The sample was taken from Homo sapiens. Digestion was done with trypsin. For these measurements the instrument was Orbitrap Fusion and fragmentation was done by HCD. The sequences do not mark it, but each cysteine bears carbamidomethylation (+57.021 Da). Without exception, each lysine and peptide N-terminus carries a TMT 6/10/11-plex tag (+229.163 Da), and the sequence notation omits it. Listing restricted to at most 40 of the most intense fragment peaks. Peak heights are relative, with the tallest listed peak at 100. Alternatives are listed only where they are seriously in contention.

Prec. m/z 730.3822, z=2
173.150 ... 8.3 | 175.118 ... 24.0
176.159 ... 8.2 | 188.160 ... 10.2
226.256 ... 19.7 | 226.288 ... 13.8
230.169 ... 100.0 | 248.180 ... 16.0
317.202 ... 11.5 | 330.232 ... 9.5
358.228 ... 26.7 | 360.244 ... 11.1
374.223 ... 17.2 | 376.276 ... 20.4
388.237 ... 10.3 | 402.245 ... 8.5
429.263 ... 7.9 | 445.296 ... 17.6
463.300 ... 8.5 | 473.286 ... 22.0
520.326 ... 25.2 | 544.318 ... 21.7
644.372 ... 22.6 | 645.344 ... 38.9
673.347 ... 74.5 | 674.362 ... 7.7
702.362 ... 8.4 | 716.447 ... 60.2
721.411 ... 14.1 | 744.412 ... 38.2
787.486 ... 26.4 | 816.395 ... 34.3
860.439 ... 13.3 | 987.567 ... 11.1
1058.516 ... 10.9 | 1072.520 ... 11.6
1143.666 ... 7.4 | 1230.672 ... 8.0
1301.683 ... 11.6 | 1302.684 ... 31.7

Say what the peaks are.
m/z 175.118: y1 +R
m/z 402.245: y3 +VQ
m/z 644.372: y5 +LE
m/z 860.439: y7 +TD
m/z 1072.520: y9 +PD
m/z 388.237: b2 +GT
m/z 816.395: b6
m/z 1058.516: b8 +LE
m/z 360.244: a2
m/z 230.169: cleaved tag

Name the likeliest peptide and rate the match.
GTPDTDLEVQR
Estimated confidence: 0.99
Other possibilities: none found